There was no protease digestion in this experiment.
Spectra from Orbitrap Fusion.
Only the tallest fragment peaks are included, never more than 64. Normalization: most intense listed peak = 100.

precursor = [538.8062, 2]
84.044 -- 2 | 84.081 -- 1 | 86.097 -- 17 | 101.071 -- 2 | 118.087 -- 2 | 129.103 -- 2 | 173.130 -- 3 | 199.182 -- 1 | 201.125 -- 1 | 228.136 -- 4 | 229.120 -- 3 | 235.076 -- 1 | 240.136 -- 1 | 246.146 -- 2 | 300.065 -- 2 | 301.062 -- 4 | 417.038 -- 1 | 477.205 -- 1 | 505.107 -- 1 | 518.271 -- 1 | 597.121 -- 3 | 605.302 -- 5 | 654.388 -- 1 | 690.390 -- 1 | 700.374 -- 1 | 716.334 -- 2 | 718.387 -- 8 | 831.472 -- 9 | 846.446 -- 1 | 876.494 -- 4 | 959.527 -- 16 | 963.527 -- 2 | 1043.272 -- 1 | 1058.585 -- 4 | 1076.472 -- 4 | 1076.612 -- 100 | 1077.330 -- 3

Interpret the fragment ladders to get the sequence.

Precursor m/z 538.8062, charge 2+, neutral mass 1075.598 Da.

y series | from C-terminus | start H2O + H+ (19.018):
y1 118.087: +99.069 = V
y2 246.146: +128.059 = Q
y ion 876.494: +630.348 = an unread stretch
y ion 963.527: +87.033 = S
Delta mass, final y ion to intact peptide (MH+): 113.08 = L/I

Starting from a proton (1.007), the b series reads from the N-terminus:
b2 201.125: +200.118 = possibly L/I + S, or T + V
b4 477.205: +276.080 = possibly E + M(+15.99)
b5 605.302: +128.097 = K
b6 718.387: +113.085 = L/I
b7 831.472: +113.085 = L/I
b8 959.527: +128.055 = Q
From the last b ion up to MH+ less water: 99.07 = V

These steps get as far as LS<276.080>KLLQV, leaving the gaps open. L is written for L/I.

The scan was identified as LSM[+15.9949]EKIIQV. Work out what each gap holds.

276.080 = M[+15.9949]E (calculated 276.078)
Peptide mass: 1075.595 Da (calculated).

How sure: 99%
Annotation: 84.044 is Imm-E-H2O, 84.081 is Imm-K-NH3, 86.097 is Imm-L/I, 101.071 is Imm-Q, 118.087 is y1, 173.130 is a2, 201.125 is b2, 228.136 is y2-H2O, 229.120 is y2-NH3, 246.146 is y2, 477.205 is b4, 518.271 is int M[+15.9949]EKI, 605.302 is b5, 654.388 is b6-CH4SO, 690.390 is a6, 700.374 is b6-H2O, 718.387 is b6, 831.472 is b7, 876.494 is y7, 959.527 is b8, 963.527 is y8, 1076.612 is parent